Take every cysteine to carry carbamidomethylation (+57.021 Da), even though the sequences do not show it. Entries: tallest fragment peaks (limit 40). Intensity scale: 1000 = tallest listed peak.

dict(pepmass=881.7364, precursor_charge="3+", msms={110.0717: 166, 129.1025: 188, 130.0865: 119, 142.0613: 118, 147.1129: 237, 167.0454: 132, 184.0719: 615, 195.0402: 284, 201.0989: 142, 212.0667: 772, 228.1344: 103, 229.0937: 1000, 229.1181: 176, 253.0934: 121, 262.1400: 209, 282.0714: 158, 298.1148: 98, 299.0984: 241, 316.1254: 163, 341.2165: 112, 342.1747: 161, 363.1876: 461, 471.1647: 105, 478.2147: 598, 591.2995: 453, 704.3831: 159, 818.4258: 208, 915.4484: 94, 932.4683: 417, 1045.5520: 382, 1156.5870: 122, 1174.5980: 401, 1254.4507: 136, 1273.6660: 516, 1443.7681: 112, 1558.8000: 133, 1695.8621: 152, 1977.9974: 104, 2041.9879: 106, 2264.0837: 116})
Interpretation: NNSGNDGAAM[Oxidation]HDAVVELNNLLDTDK (very high)
Mods: oxidation on M10
Formula: C106H171N33O44S
Bonds covered: 17 of 24
Neutral mass: 2642.187 Da
Fragment assignments: {"110.07": "Imm-H", "129.10": "y1-H2O", "130.09": "y1-NH3", "147.11": "y1", "201.10": "a2", "212.07": "b2-NH3", "228.13": "LN internal", "229.09": "b2", "229.12": "VE internal", "253.09": "HD internal", "262.14": "y2", "298.11": "b3-H2O", "299.10": "b3-NH3", "316.13": "b3", "341.22": "NLL internal", "342.17": "LNN internal", "363.19": "y3", "471.16": "AM[Oxidation]HD internal", "478.21": "y4", "591.30": "y5", "704.38": "y6", "818.43": "y7", "915.45": "y8-NH3", "932.47": "y8", "1045.55": "y9", "1156.59": "y10-H2O", "1174.60": "y10", "1254.45": "b13-NH3", "1273.67": "y11", "1443.77": "y13", "1558.80": "y14", "1695.86": "y15", "1978.00": "y19-CH4SO", "2041.99": "y19", "2264.08": "y22-CH4SO"}

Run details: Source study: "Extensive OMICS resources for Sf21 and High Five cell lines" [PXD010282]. Species in the dataset: Spodoptera frugiperda and Trichoplusia ni. Sample conditions: strain: Sf21; material: cells; extract: tryptic peptides, high pH reversed-phase prefractionated; method: MaxQuant Andromeda peak list, HCD FTMS. Proteins were digested with trypsin. The peak lists were processed by MaxQuant, which moves fragments of known charge to their 1+ m/z.